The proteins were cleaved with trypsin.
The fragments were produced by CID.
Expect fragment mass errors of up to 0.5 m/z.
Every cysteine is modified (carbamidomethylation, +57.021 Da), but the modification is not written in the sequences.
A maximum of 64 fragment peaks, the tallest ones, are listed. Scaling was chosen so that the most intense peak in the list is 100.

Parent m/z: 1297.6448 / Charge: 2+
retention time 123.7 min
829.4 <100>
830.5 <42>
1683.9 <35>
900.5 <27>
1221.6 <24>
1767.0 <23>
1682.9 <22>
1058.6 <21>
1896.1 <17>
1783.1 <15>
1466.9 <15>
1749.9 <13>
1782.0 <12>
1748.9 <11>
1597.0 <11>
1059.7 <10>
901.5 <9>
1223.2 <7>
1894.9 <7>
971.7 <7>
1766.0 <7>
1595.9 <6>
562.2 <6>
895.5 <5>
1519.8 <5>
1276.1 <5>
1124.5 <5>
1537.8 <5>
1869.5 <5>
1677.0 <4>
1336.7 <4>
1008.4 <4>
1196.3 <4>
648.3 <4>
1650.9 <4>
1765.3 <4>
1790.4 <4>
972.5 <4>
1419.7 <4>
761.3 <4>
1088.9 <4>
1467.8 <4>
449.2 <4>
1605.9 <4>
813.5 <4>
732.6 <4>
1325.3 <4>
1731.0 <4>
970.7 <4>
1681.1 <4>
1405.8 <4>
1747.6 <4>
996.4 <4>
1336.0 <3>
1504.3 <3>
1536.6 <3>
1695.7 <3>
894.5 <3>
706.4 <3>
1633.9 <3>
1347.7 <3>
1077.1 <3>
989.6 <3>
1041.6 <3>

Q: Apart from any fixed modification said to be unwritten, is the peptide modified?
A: Yes. Modification entry: a heavy SILAC label on R24.

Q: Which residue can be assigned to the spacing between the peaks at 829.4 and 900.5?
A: The peaks are 71.1 apart, matching alanine (A) with residue mass 71.0.

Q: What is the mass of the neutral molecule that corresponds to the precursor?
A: Mass (neutral) 2593.275 Da, computed as (m/z − 1.00728) × 2.

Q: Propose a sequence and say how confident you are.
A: VNNDGSILVSEMNYSAAPGILTYR[Label:13C(6)15N(4)]
Confidence: near certain

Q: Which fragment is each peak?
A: y3 +TYR[Label:13C(6)15N(4)] 449.2, y4 +L 562.2, y6 +GI 732.6, y7 +P 829.4, y8 +A 900.5, y10 +SA 1058.6, y11 +Y 1221.6, y13 +MN 1466.9, y15 +SE 1682.9, y16 +V 1782.0, y17 +L 1894.9, b8 813.5, b14 1536.6, b17 +SAA 1766.0, y10-NH3 1041.6, b9-H2O 894.5, b9-NH3 895.5, b14-NH3 1519.8, b15-H2O 1605.9, b16-H2O 1677.0, b17-NH3 1748.9, y7 M+1 830.5, y8 M+1 901.5, y10 M+1 1059.7, y13 M+1 1467.8, b17-NH3 M+1 1749.9, y16 M+1 1783.1

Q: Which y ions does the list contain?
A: y3, y4, y6, y7, y8, y10, y11, y13, y15, y16 and y17.

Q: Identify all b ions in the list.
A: b8, b14 and b17.